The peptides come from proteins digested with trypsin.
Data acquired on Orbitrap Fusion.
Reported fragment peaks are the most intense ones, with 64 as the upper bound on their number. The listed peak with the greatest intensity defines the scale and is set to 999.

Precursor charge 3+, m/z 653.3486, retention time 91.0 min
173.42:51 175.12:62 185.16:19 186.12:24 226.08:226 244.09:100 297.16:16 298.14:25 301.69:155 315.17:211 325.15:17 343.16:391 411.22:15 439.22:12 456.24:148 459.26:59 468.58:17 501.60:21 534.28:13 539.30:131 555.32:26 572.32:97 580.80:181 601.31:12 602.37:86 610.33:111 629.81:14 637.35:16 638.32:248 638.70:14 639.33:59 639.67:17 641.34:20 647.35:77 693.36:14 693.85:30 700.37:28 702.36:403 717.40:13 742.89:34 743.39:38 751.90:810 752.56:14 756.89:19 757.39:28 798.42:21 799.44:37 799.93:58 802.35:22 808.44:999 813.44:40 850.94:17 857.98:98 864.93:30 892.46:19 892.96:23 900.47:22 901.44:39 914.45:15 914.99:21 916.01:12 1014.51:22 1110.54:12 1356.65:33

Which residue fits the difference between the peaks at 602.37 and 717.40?
A gap of 115.03 fits aspartate (D), residue mass 115.03.

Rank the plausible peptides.
1. [+42.0106]-SNVIVKDNESLDSALRR 99%

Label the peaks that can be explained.
- 175.12: y1
- 226.08: b2-H2O
- 244.09: b2
- 301.69: y5++
- 315.17: a3
- 325.15: b3-H2O
- 343.16: b3
- 439.22: b4-NH3
- 456.24: b4
- 459.26: y8++
- 539.30: y14+++
- 555.32: b5
- 572.32: y15+++
- 580.80: y10++
- 602.37: y5
- 610.33: y16+++
- 638.32: y11++
- 647.35: parent-H2O+++
- 693.36: y12-H2O++
- 693.85: y12-NH3++
- 700.37: y6-NH3
- 702.36: y12++
- 717.40: y6
- 742.89: y13-H2O++
- 743.39: y13-NH3++
- 751.90: y13++
- 799.44: y14-H2O++
- 799.93: y14-NH3++
- 808.44: y14++
- 857.98: y15++
- 892.46: b16++
- 892.96: b16++ isotope
- 914.99: y16++
- 1110.54: b10-H2O
- 1356.65: b12